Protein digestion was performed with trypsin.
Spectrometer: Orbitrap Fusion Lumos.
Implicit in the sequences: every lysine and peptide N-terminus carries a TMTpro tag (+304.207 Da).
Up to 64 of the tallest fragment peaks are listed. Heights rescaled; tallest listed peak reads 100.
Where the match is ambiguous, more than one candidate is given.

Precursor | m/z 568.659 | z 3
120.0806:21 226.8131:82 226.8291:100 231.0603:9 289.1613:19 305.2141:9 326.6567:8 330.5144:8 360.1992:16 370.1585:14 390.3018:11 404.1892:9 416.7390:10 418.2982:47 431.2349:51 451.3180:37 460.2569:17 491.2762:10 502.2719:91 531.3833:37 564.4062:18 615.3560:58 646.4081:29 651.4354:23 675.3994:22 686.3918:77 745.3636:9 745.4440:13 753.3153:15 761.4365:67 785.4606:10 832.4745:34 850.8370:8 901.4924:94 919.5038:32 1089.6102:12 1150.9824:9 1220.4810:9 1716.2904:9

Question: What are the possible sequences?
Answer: IIDN(+0.98)ASVAIAAANR
Probability: 0.99

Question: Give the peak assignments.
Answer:
| m/z | ion |
|---|---|
| 231.0603 | int. DN(+0.98) |
| 289.1613 | y2 |
| 305.2141 | whole tag |
| 360.1992 | y3 |
| 390.3018 | a1 |
| 418.2982 | b1 |
| 431.2349 | y4 |
| 502.2719 | y5 |
| 531.3833 | b2 |
| 615.3560 | y6 |
| 646.4081 | b3 |
| 686.3918 | y7 |
| 761.4365 | b4 |
| 785.4606 | y8 |
| 832.4745 | b5 |
| 901.4924 | b6-H2O |
| 919.5038 | b6 |
| 1089.6102 | b8 |

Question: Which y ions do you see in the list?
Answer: y2, y3, y4, y5, y6, y7 and y8.